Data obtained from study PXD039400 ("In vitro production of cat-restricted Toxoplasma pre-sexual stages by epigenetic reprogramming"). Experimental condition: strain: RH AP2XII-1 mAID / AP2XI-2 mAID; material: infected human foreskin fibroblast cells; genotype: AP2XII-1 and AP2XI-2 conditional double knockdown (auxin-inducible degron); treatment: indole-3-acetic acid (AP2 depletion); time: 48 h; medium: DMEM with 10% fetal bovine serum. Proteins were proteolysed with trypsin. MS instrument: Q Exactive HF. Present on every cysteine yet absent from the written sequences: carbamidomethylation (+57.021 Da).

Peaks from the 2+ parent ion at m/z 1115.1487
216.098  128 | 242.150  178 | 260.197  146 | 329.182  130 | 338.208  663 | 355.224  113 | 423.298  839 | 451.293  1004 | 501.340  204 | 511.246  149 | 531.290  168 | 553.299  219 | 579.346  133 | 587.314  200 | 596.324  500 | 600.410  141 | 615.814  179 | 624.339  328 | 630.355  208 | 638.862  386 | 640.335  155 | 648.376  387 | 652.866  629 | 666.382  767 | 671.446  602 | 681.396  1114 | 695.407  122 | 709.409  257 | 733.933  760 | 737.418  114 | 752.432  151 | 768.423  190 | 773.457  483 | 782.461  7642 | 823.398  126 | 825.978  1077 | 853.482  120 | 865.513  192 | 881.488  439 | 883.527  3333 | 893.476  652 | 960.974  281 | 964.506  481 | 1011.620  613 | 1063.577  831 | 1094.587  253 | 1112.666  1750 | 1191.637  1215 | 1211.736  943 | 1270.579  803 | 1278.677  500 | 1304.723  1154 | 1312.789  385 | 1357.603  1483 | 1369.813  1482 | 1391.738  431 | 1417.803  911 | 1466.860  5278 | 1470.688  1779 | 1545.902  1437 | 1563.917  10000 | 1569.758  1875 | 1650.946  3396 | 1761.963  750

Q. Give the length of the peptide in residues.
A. Residue count: 21.

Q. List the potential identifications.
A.
#1 [Gln->pyro-Glu]-QLLIQSPPGTVTKPDAVQIIK | confident, 99%

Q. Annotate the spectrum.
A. int QS at 216.098 | int IQ at 242.150 | y2 at 260.197 | int IQS at 329.182 | b3 at 338.208 | a4 at 423.298 | b4 at 451.293 | y4 at 501.340 | int PPGTVT at 553.299 | b5 at 579.346 | y5 at 600.410 | int PDAVQI at 624.339 | b6-H2O at 648.376 | b6 at 666.382 | y6 at 671.446 | y14^2 at 733.933 | y15-H2O^2 at 773.457 | y15^2 at 782.461 | y16^2 at 825.978 | y8-H2O at 865.513 | y17-NH3^2 at 881.488 | y8 at 883.527 | y9 at 1011.620 | y10 at 1112.666 | y11 at 1211.736 | y12 at 1312.789 | y13 at 1369.813 | y14 at 1466.860 | y15-H2O at 1545.902 | y15 at 1563.917 | y16 at 1650.946 | y17-NH3 at 1761.963

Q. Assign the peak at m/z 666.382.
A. m/z 666.382 is labelled b6, which refers to the first 6 residues (QLLIQS), charge 1+.

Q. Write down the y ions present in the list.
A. y2, y4, y5, y6, y8, y9, y10, y11, y12, y13, y14, y15 and y16.

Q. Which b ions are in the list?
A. b3, b4, b5 and b6.

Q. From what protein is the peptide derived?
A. DnaJ domain-containing protein (BN1205_095340, A0A125YKU7, Toxoplasma gondii), residues 305 to 325.